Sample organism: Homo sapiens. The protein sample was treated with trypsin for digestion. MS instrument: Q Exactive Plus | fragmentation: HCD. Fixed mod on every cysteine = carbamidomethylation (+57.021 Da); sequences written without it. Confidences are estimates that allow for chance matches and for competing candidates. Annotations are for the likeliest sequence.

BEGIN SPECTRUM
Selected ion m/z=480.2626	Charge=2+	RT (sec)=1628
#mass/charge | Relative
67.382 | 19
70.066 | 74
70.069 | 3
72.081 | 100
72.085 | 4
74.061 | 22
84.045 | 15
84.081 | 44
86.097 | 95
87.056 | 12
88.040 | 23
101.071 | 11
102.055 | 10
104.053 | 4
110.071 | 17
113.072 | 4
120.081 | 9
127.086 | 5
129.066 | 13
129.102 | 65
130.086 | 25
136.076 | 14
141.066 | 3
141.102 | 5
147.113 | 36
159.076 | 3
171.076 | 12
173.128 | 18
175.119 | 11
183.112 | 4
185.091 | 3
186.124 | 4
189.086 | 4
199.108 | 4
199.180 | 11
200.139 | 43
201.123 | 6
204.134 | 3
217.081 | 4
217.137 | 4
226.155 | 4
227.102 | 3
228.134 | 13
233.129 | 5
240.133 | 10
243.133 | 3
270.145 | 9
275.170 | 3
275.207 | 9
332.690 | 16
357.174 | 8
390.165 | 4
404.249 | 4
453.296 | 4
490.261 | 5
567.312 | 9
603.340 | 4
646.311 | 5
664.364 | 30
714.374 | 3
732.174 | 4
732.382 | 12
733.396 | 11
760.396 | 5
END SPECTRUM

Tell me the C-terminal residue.
Lysine, i.e. K.

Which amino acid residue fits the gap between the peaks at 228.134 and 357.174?
The spacing of 129.040 matches glutamate (E), whose residue mass is 129.043.

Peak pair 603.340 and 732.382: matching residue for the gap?
Between the peaks lies a gap of 129.042, matching glutamate (E), for which the residue mass is 129.043.

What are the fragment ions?
y1 +K at 147.113, y2 +Q at 275.170, y4 +SQ at 490.261, y5 +I at 603.340, y6 +E at 732.382, b2 +NL at 228.134, b3 +E at 357.174, y1-H2O at 129.102, y1-NH3 at 130.086, y6-H2O at 714.374, a1 at 87.056, a2 at 200.139, E-H2O immonium at 84.045, K-NH3 immonium at 84.081, L/I immonium at 86.097, Q immonium at 101.071, E immonium at 102.055

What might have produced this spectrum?
NLEISQQK (confidence 98%)

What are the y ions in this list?
y1, y2, y4, y5 and y6.

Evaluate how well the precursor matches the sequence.
theoretical_mz=480.2615; error=+2.4 ppm.

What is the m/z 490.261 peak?
Peak m/z 490.261 -> y4: the last 4 residues (SQQK), charge 1+.